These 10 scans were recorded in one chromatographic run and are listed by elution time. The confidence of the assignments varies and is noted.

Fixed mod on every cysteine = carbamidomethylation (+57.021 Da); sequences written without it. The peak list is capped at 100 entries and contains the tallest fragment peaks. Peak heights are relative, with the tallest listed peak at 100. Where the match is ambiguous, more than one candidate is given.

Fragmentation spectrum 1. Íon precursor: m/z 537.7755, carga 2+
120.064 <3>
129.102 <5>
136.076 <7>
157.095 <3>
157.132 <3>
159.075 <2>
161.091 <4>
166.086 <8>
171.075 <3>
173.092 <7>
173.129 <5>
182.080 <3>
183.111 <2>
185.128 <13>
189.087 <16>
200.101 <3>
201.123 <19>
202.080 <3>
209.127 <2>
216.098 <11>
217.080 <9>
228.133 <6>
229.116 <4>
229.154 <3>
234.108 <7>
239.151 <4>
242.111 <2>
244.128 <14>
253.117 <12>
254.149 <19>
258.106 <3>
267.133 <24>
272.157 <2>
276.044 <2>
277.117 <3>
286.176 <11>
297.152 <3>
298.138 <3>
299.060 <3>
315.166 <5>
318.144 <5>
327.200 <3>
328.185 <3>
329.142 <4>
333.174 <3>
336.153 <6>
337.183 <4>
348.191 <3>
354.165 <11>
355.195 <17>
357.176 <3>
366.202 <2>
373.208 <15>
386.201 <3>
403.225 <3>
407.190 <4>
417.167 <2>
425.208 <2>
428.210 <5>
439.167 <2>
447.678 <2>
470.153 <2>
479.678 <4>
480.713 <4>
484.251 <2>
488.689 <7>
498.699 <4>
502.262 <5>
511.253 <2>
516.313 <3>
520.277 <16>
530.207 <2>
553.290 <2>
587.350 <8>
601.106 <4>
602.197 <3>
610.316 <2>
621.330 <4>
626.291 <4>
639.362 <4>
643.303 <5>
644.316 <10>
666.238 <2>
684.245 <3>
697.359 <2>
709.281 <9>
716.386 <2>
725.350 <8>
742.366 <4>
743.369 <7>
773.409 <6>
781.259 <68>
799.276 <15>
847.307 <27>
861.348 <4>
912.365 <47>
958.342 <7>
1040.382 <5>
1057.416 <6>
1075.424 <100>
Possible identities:
1. NSIAQEVVQS [more likely than not]
Annotation:
mz,ion
234.108,y2
333.174,y3
202.080,b2
315.166,b3
386.201,b4
643.303,b6
742.366,b7
216.098,y2-H2O
217.080,y2-NH3
297.152,b3-H2O
298.138,b3-NH3
725.350,b7-NH3

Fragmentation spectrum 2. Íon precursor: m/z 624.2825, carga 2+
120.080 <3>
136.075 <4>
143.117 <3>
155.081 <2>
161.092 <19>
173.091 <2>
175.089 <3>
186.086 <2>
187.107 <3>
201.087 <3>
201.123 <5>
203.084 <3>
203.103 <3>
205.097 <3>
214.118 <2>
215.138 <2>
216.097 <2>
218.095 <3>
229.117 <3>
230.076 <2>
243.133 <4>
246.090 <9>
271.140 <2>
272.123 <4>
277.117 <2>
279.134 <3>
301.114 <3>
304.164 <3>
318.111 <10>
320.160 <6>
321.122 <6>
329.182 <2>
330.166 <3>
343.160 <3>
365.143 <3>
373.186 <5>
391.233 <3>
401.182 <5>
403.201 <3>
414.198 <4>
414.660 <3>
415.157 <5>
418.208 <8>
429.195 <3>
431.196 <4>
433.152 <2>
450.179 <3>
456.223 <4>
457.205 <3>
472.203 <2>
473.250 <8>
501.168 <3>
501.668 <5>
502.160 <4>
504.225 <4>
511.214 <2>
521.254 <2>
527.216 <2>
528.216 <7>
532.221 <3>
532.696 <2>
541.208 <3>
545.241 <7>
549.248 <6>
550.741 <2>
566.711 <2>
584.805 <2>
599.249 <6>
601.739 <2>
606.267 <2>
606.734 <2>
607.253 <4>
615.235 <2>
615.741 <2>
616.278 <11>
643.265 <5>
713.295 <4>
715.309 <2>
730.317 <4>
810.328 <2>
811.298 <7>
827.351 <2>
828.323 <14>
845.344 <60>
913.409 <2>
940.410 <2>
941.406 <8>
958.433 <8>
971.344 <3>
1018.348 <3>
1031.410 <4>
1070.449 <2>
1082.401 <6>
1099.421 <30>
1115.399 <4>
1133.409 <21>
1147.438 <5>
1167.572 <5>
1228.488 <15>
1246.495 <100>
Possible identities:
1. MADLNANDIEAA [almost certain]
Chemical formula: C50H82N14O21S; Precursor mass error: +0.4 ppm; Intensity explained: 33%; Species: Schaalia odontolytica; Specificity: one end was not made by the enzyme; Stretches of unproven order: M1-A2
Annotation:
mz,ion
161.092,y2
203.084,b2
318.111,b3
431.196,b4
545.241,b5
616.278,b6
730.317,b7
845.344,b8
958.433,b9
272.123,y3-H2O
528.216,b5-NH3
599.249,b6-NH3
713.295,b7-NH3
828.323,b8-NH3
940.410,b9-H2O
941.406,b9-NH3
1070.449,b10-NH3
175.089,a2
403.201,a4
301.114,internal AND
343.160,internal DLN
414.198,internal ADLN
415.157,internal NAND
429.195,internal DIEA
472.203,internal NDIE

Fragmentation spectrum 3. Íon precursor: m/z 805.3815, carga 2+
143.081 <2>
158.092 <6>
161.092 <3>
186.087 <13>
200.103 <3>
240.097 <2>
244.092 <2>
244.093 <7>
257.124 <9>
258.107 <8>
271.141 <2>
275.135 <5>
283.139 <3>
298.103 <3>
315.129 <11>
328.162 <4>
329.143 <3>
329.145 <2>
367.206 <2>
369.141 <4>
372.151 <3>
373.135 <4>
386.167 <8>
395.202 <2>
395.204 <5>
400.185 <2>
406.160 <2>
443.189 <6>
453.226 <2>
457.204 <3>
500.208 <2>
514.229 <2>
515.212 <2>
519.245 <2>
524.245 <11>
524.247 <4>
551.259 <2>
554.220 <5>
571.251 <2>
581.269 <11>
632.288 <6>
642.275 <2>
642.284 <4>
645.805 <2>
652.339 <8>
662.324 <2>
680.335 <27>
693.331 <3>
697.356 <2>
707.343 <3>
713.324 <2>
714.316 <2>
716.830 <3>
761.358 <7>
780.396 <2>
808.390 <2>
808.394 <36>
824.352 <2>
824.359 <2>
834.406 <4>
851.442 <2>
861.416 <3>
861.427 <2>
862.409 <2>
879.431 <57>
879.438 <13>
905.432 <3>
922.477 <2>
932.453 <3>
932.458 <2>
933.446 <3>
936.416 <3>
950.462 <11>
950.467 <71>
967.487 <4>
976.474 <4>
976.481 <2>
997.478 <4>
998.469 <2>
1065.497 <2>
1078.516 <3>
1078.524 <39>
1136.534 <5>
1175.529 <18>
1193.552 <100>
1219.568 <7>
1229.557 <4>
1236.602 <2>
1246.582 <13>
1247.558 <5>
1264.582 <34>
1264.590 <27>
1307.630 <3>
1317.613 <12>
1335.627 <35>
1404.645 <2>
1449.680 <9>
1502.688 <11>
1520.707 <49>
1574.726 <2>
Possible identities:
1. TGVHEGVQAAQDAANAA [almost certain]
Chemical formula: C65H104N22O26; Precursor mass error: -0.5 ppm; Intensity explained: 74%; Specificity: one end was not made by the enzyme; Stretches of unproven order: T1-H4
Annotation:
mz,ion
161.092,y2
275.135,y3
395.204,b4
524.247,b5
581.269,b6
680.335,b7
808.394,b8
879.431,b9
950.467,b10
1078.524,b11
1193.552,b12
1264.590,b13
1335.627,b14
1449.680,b15
1520.707,b16
143.081,y2-H2O
257.124,y3-H2O
258.107,y3-NH3
328.162,y4-H2O
329.145,y4-NH3
400.185,y5-NH3
514.229,y6-H2O
515.212,y6-NH3
642.284,y7-H2O
713.324,y8-H2O
662.324,b7-H2O
861.416,b9-H2O
862.409,b9-NH3
932.458,b10-H2O
933.446,b10-NH3
1246.582,b13-H2O
1247.558,b13-NH3
1317.613,b14-H2O
716.830,b15-NH3 2+
1502.688,b16-H2O
367.206,a4
652.339,a7
780.396,a8
851.442,a9
922.477,a10
1236.602,a13
1307.630,a14
158.092,internal AN-CO
186.087,internal AN
200.103,internal QA
244.093,internal QD
271.141,internal QAA
315.129,internal AQD
372.151,internal DAAN
386.167,internal AAQD

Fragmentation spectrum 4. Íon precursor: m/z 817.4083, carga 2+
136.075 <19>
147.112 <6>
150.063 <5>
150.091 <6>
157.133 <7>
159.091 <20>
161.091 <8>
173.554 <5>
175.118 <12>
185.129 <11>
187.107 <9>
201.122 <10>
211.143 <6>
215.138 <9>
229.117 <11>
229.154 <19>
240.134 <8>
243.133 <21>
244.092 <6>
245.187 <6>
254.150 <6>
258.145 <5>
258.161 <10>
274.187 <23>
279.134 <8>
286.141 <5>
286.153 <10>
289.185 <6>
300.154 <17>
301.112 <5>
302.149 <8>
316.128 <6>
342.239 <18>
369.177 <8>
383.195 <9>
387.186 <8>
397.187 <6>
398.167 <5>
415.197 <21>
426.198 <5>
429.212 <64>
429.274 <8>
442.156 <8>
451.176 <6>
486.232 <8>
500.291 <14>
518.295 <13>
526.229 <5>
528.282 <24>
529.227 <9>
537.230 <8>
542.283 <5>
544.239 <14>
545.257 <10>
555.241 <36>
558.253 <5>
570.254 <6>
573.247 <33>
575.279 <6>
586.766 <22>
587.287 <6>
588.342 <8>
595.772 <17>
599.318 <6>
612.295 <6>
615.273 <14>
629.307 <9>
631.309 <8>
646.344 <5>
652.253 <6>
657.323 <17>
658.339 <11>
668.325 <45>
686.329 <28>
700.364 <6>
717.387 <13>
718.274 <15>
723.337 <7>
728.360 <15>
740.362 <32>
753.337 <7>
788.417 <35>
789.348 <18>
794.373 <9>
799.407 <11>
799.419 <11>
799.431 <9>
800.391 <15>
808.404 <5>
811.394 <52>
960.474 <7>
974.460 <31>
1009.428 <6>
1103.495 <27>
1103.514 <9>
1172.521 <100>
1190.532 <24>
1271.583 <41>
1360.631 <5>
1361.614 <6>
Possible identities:
1. APDNATGIAYESVAIAA [almost certain]
Chemical formula: C71H112N18O26; Precursor mass error: +1.5 ppm; Intensity explained: 29%; Specificity: one end was not made by the enzyme; Stretches of unproven order: A1-N4, A5-T6, G7-I8, V13-A14
Annotation:
mz,ion
161.091,y2
398.167,b4
570.254,b6
740.362,b8
811.394,b9
974.460,b10
1103.495,b11
1190.532,b12
1360.631,b14
723.337,b8-NH3
794.373,b9-NH3
1172.521,b12-H2O
1271.583,b13-H2O
808.404,parent-H2O 2+
240.134,internal SVA-H2O
258.145,internal SVA
301.112,internal DNA
387.186,internal ESVA
136.075,Imm-Y

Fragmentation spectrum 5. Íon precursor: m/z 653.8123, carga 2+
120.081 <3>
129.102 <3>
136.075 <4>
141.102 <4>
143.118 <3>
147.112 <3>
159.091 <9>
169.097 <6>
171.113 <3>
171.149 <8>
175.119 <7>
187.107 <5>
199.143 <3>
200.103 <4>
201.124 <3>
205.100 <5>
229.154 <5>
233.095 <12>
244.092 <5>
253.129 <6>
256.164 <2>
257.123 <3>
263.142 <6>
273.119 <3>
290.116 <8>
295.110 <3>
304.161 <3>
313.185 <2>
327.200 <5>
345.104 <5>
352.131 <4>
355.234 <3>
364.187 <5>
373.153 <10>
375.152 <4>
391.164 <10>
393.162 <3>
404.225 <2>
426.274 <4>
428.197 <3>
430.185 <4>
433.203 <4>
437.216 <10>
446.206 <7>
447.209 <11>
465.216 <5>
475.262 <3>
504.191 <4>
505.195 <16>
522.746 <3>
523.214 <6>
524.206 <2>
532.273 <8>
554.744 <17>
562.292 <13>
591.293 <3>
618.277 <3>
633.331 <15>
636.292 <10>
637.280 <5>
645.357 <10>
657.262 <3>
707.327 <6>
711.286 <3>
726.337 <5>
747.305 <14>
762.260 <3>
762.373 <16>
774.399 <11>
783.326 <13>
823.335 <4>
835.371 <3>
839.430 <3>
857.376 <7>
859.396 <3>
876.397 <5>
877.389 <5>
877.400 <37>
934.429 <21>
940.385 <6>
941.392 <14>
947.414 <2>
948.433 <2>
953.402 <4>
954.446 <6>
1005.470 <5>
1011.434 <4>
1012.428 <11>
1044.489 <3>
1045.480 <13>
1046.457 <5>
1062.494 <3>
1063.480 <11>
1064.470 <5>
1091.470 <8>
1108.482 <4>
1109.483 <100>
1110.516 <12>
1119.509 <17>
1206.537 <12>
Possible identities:
1. VSGGACEIVEER with an M+1 precursor [almost certain]
Chemical formula: C52H88N16O21S; Intensity explained: 15%; Species: Schaalia odontolytica; Stretches of unproven order: none
Annotation:
mz,ion
175.119,y1
304.161,y2
433.203,y3
532.273,y4
645.357,y5
774.399,y6
934.429,y7
1005.470,y8
1062.494,y9
1119.509,y10
1206.537,y11
187.107,b2
522.746,y9-H2O 2+
169.097,b2-H2O

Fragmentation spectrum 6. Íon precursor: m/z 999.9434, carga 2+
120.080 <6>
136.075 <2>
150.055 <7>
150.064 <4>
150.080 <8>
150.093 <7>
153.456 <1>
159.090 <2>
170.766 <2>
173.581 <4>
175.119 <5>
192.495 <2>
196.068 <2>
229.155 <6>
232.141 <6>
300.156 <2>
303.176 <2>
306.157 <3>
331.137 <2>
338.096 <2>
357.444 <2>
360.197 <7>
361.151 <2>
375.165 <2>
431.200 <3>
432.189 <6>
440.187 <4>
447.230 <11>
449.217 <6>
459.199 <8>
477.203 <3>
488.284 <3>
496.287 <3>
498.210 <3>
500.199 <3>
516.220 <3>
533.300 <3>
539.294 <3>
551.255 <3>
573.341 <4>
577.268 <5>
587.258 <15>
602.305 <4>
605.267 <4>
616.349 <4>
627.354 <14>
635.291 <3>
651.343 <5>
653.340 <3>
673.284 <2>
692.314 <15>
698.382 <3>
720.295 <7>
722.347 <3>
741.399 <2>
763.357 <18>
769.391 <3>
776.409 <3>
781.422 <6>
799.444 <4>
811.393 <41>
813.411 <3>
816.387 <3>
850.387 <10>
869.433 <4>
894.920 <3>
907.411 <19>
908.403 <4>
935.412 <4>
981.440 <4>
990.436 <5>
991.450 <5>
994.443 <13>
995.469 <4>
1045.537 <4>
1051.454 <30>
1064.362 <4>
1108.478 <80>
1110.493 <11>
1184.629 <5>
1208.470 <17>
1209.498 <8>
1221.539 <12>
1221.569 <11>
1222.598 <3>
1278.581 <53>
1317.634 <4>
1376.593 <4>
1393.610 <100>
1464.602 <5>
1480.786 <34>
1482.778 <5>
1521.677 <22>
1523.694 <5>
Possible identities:
1. FGGSGAGAN(deam)GLGGSGSAGGMSGAGR with an M+1 precursor [highly likely]
Chemical formula: C78H124N28O32S; Intensity explained: 58%; Stretches of unproven order: F1-A6, G7-A8, G19-M20
Annotation:
mz,ion
175.119,y1
232.141,y2
303.176,y3
360.197,y4
447.230,y5
635.291,y7
692.314,y8
763.357,y9
850.387,y10
907.411,y11
994.443,y12
1051.454,y13
1108.478,y14
1221.569,y15
1278.581,y16
1393.610,y17
1521.677,y19
477.203,b6
605.267,b8
720.295,b9
1376.593,y17-NH3
331.137,b4-H2O
459.199,b6-H2O
516.220,b7-H2O
587.258,b8-H2O
449.217,a6
577.268,a8
990.436,parent-H2O 2+
120.080,Imm-F

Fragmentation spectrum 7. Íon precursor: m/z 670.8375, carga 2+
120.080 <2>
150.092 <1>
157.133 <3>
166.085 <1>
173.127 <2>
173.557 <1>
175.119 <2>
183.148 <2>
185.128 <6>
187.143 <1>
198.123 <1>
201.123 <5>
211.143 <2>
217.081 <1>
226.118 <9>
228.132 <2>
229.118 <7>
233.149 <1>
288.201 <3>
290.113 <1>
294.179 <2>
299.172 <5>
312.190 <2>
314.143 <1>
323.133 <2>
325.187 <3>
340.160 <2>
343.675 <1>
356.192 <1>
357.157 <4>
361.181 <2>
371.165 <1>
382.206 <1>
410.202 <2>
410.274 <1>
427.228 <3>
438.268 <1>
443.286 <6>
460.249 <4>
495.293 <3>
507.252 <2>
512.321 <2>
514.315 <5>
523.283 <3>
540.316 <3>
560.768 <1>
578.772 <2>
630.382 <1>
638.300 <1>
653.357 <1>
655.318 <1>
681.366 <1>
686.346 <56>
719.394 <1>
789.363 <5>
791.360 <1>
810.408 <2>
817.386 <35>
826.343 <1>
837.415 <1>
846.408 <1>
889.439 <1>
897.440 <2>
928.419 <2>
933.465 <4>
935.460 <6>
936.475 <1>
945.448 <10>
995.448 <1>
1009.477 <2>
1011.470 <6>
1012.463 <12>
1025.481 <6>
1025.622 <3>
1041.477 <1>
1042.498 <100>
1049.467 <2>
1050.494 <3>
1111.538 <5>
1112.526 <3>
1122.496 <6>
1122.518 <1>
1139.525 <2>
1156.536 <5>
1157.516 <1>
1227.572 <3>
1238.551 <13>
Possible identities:
1. IANPQMPEVGER [almost certain]
Chemical formula: C56H93N17O19S; Precursor mass error: +3.7 ppm; Intensity explained: 64%; Species: Schaalia odontolytica; Specificity: one end was not made by the enzyme; Stretches of unproven order: P7-E8, G10-E11
Annotation:
mz,ion
175.119,y1
361.181,y3
460.249,y4
686.346,y6
343.675,y6 2+
817.386,y7
945.448,y8
1042.498,y9
1156.536,y10
578.772,y10 2+
1227.572,y11
185.128,b2
299.172,b3
655.318,b6
928.419,y8-NH3
1025.481,y9-NH3
1139.525,y10-NH3
507.252,b5-NH3
638.300,b6-NH3
157.133,a2
198.123,internal PQ-CO
201.123,internal EV-CO
226.118,internal PQ
229.118,internal EV
340.160,internal NPQ
357.157,internal PQM

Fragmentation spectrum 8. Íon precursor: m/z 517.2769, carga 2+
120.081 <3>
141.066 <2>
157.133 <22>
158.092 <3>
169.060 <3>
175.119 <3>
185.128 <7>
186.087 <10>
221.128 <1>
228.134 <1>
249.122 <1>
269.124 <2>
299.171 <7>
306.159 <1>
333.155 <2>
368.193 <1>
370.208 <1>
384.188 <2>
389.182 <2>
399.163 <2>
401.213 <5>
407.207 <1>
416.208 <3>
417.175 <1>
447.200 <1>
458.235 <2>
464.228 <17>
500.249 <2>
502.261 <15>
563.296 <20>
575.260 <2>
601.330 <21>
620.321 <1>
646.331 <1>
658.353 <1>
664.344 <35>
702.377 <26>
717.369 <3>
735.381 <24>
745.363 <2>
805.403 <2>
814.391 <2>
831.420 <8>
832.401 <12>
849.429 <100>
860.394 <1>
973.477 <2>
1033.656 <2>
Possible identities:
1. AINATVGTMR [almost certain]
Chemical formula: C42H76N14O14S; Precursor mass error: +0.6 ppm; Intensity explained: 73%; Specificity: one end was not made by the enzyme; Stretches of unproven order: A1-I2
Annotation:
mz,ion
175.119,y1
306.159,y2
407.207,y3
464.228,y4
563.296,y5
664.344,y6
735.381,y7
368.193,y7 2+
849.429,y8
185.128,b2
299.171,b3
370.208,b4
158.092,y1-NH3
447.200,y4-NH3
646.331,y6-H2O
717.369,y7-H2O
831.420,y8-H2O
832.401,y8-NH3
416.208,y8-H2O 2+
157.133,a2
186.087,internal NA
228.134,internal IN
389.182,internal VGTM

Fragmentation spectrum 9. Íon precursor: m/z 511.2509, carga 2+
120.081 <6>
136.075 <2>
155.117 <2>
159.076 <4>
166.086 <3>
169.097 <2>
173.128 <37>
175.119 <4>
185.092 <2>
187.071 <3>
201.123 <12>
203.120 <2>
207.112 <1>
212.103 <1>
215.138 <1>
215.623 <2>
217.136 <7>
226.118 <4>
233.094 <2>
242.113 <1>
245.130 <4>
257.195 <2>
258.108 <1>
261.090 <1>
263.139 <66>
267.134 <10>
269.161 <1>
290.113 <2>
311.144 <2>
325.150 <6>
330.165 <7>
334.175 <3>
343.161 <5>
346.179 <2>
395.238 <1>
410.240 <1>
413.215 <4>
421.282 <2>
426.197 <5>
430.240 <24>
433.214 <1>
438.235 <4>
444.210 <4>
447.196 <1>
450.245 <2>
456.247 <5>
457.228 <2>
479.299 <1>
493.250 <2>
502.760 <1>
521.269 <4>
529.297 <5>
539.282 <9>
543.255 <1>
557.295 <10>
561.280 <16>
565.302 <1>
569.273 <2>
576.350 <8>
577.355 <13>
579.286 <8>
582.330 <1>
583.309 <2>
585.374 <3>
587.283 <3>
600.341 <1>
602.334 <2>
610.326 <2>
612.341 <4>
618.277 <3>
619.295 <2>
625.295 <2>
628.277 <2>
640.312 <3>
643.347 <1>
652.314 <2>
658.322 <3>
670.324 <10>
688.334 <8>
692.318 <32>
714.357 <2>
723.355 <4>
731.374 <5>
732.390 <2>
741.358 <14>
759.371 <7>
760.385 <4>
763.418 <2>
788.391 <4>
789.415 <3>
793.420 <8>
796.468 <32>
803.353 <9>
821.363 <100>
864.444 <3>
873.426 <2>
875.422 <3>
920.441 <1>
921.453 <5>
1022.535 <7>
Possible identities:
1. TPSGTIMAPF [highly likely]
Chemical formula: C46H72N10O14S; Precursor mass error: -7.6 ppm; Intensity explained: 28%; Specificity: one end was not made by the enzyme; Stretches of unproven order: T1-G4
Annotation:
mz,ion
166.086,y1
263.139,y2
334.175,y3
343.161,b4
444.210,b5
557.295,b6
688.334,b7
759.371,b8
245.130,y2-H2O
325.150,b4-H2O
426.197,b5-H2O
539.282,b6-H2O
670.324,b7-H2O
741.358,b8-H2O
529.297,a6
731.374,a8
242.113,internal PSG
346.179,internal TIM
456.247,internal PSGTI
587.283,internal PSGTIM
120.081,Imm-F

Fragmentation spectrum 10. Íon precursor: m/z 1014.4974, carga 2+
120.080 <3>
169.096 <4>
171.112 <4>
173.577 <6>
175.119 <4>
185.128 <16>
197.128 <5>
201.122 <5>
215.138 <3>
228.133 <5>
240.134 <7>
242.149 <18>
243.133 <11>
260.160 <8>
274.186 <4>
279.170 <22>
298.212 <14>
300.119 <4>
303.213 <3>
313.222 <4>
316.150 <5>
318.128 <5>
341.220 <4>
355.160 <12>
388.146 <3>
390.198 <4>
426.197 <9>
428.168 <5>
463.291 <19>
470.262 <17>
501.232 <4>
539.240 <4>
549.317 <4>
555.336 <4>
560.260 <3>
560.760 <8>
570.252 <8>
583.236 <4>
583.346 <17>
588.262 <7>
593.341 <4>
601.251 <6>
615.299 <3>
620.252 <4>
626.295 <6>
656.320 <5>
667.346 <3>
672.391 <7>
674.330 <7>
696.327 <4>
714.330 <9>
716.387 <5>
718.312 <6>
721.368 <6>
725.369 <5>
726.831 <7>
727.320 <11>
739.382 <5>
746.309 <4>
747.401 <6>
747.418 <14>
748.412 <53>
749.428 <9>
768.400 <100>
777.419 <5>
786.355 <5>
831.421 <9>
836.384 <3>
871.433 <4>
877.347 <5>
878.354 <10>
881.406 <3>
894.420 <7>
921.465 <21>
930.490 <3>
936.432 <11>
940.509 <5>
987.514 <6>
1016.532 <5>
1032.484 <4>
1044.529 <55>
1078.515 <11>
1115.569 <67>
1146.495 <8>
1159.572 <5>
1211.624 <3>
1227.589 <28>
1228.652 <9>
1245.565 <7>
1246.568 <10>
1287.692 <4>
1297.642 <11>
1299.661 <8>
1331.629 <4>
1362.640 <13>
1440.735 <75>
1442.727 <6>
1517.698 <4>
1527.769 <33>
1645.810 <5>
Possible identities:
1. SLDGQSPDIAGGVDEALEVR [almost certain]
Chemical formula: C84H138N24O34; Precursor mass error: -0.2 ppm; Intensity explained: 32%; Species: Schaalia odontolytica; Specificity: one end was not made by the enzyme; Stretches of unproven order: S1-L2, G4-Q5, P7-D8, E15-E18
Annotation:
mz,ion
175.119,y1
274.186,y2
716.387,y6
831.421,y7
930.490,y8
987.514,y9
1044.529,y10
1115.569,y11
1228.652,y12
1440.735,y14
1527.769,y15
201.122,b2
316.150,b3
501.232,b5
588.262,b6
1211.624,y12-NH3
355.160,b4-H2O
570.252,b6-H2O
242.149,internal IAG
300.119,internal SPD
388.146,internal DGQS

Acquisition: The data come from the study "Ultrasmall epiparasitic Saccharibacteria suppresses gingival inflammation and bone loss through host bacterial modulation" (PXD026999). Organism: Schaalia odontolytica. Cells grown 24 h in BHI; SDS boiling, freeze-thaw and washes to purify cell walls; mutanolysin release of cell wall proteins; FASP trypsin digestion; C18 cleanup; nanoLC-MS/MS on Orbitrap Fusion. Experimental condition: material: cell wall; medium: brain heart infusion (BHI) broth; time: 24 h growth; extract: mutanolysin-released cell wall proteins. Proteolytic enzyme: trypsin. Tandem mass spectra were obtained on Orbitrap Fusion.